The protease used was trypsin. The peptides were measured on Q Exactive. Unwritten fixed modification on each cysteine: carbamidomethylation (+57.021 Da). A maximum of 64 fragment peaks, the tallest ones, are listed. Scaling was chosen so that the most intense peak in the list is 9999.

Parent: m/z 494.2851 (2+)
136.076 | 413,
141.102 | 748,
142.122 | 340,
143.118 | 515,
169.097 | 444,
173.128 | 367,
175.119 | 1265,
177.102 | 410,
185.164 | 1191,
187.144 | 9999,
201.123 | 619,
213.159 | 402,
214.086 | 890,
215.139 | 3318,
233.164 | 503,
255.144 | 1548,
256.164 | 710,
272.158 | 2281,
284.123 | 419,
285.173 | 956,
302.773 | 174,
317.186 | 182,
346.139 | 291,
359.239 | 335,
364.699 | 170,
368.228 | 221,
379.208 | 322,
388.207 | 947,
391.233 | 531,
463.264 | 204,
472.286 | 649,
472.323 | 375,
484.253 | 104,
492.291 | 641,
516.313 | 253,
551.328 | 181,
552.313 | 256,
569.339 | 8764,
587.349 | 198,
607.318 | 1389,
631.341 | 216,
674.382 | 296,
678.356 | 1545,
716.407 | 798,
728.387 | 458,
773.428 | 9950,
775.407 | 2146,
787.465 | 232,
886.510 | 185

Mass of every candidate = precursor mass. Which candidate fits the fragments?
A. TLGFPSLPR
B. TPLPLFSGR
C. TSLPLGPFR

A, which is TLGFPSLPR. Matched b and y ions by option: 8 for A, 2 for B and 3 for C.

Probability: 0.99
Annotation: 173.128: internal SL-CO, 175.119: y1, 187.144: a2, 201.123: internal SL, 215.139: b2, 255.144: y2-NH3, 272.158: b3, 285.173: y5 2+, 368.228: y3-NH3, 472.286: y4, 551.328: y5-H2O, 552.313: y5-NH3, 569.339: y5, 773.428: y7, 886.510: y8